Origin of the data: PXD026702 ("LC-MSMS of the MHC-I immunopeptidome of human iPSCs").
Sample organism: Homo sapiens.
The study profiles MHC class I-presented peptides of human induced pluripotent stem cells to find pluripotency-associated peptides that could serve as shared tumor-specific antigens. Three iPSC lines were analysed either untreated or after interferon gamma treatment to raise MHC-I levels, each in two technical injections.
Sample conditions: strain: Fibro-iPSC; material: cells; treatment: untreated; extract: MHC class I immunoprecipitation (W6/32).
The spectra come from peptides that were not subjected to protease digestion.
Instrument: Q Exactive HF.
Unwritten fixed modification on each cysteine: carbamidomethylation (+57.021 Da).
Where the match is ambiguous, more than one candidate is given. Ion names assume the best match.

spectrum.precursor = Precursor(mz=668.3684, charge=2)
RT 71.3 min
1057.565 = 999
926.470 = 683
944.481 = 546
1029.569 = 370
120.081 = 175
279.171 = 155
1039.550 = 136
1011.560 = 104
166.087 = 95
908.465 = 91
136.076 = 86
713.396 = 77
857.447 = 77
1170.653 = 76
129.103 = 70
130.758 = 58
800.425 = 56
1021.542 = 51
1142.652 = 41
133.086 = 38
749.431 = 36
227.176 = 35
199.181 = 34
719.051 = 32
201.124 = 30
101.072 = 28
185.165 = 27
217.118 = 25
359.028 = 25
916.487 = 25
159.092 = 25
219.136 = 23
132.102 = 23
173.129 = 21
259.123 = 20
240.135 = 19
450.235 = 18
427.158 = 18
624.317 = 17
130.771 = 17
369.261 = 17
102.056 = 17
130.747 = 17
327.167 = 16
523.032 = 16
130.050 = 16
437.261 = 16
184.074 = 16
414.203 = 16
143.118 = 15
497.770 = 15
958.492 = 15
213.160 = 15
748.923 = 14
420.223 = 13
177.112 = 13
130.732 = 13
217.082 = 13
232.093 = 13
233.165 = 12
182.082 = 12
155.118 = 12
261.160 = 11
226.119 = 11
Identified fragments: 166.087 -> y1 +F, 279.171 -> y2 +L, 213.160 -> b2 +LV, 369.261 -> b3 +R, 713.396 -> b6 +DTQ, 800.425 -> b7 +S, 857.447 -> b8 +G, 944.481 -> b9 +S, 1057.565 -> b10 +L, 1170.653 -> b11 +L, 261.160 -> y2-H2O, 420.223 -> b8-H2O++, 926.470 -> b9-H2O, 1039.550 -> b10-H2O, 185.165 -> a2, 916.487 -> a9, 1029.569 -> a10, 1142.652 -> a11, 173.129 -> internal-SL-CO, 199.181 -> internal-LL-CO, 201.124 -> internal-SL, 217.082 -> internal-DT, 227.176 -> internal-LL, 232.093 -> internal-SGS, 101.072 -> immonium Q, 120.081 -> immonium F
Match: LVRDTQSGSLLF
ID confidence: 0.99
Not ruled out: none
Modified residues: none | Chemical formula: C59H98N16O19 | Precursor error: +2.1 ppm | Bond coverage: 8 of 11 | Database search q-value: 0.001 | Protein match: Serpin H1 (SERPINH1, P50454) | Species: Homo sapiens | Precursor neutral mass: 1334.722 Da | Residues whose order the peaks leave open: L1-V2, D4-Q6